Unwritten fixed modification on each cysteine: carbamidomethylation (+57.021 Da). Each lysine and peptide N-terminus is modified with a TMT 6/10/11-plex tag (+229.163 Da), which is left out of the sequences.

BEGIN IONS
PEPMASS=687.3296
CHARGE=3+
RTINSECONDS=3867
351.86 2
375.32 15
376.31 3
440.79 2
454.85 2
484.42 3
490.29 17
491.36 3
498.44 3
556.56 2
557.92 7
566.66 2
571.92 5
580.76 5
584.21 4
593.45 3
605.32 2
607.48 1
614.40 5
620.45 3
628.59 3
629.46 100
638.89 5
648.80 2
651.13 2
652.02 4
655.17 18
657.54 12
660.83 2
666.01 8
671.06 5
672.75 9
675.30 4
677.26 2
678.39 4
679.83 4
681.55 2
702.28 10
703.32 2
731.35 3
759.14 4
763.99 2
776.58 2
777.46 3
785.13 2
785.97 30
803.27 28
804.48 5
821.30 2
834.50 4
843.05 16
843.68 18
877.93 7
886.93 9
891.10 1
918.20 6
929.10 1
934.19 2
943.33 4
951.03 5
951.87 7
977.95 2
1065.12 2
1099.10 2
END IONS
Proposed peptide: GRGTFCSFDTPDDSIR 0.99
Elemental formula: C84[13C]4H135N24[15N]O30S; Monoisotopic mass: 2058.9632 Da; Matched intensity: 55%; Bonds covered: 7 of 15; Organism: Homo sapiens; Observed mass: 2058.967 Da; Stretches of unproven order: G1-F8, I15-R16
Assigned peaks:
  375.32 y3
  376.31 y3 13C
  490.29 y4
  491.36 y4 13C
  571.92 b8++
  605.32 y5
  629.46 b9++
  679.83 b10++
  702.28 y6
  703.32 y6 13C
  731.35 b5-NH3
  785.97 b12++
  803.27 y7
  843.68 b13++
  886.93 b14++

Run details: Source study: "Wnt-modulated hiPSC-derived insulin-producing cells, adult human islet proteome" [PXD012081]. Biological source: Homo sapiens. Sample conditions: run type: fraction series; material: hiPSC-derived pancreatic endocrine cells and adult pancreatic islets (mixed in TMT pool); extract: basic pH reversed-phase peptide fraction. For digestion, trypsin was used. The mass spectrometer used was Orbitrap Fusion, with CID as the fragmentation method. Fragment masses are of low resolution, good to about 0.5 m/z.